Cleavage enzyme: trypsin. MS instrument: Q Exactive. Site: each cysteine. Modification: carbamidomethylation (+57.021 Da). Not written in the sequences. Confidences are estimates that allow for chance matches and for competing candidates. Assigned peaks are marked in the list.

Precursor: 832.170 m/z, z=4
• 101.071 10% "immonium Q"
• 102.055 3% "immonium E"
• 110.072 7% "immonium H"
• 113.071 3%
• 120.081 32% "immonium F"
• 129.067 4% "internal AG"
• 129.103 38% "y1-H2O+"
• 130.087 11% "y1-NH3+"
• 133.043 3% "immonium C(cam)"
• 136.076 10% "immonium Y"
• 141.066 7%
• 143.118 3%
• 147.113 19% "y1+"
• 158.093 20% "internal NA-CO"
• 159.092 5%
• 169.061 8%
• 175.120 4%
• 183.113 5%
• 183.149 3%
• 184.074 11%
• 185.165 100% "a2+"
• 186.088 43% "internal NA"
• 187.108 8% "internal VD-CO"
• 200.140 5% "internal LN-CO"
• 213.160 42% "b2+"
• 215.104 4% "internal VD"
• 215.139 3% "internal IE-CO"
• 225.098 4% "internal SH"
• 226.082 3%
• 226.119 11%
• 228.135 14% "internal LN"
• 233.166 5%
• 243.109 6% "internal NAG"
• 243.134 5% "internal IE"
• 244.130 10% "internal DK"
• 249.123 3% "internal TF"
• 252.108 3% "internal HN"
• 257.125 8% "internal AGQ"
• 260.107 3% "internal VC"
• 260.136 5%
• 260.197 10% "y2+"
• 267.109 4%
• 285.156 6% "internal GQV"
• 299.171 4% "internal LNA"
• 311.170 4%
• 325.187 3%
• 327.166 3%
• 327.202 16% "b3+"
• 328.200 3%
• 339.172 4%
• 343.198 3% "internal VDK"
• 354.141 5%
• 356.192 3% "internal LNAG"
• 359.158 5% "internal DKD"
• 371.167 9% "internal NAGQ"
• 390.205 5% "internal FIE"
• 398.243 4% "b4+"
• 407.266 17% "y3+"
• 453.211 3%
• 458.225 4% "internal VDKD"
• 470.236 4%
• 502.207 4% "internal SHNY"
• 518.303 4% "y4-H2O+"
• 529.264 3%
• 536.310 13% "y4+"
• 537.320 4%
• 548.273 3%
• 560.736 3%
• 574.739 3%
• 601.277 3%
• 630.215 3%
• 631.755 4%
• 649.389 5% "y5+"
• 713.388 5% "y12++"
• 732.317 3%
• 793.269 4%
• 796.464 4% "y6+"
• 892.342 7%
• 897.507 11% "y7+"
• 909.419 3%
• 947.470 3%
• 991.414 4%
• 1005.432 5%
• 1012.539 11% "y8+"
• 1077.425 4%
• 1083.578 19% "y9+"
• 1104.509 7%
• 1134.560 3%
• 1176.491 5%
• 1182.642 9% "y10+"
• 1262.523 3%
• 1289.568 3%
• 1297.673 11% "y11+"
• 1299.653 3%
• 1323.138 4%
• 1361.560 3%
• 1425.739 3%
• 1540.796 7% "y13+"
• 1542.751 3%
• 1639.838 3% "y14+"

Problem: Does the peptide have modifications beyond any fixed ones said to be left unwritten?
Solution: No modifications to list.

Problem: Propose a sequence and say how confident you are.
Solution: VLNAGQVCMSHNYVLVDKDVADTFIEFLK, high, 99%

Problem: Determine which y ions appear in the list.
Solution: y1, y2, y3, y4, y5, y6, y7, y8, y9, y10, y11, y12, y13 and y14.

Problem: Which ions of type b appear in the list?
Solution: b2, b3 and b4.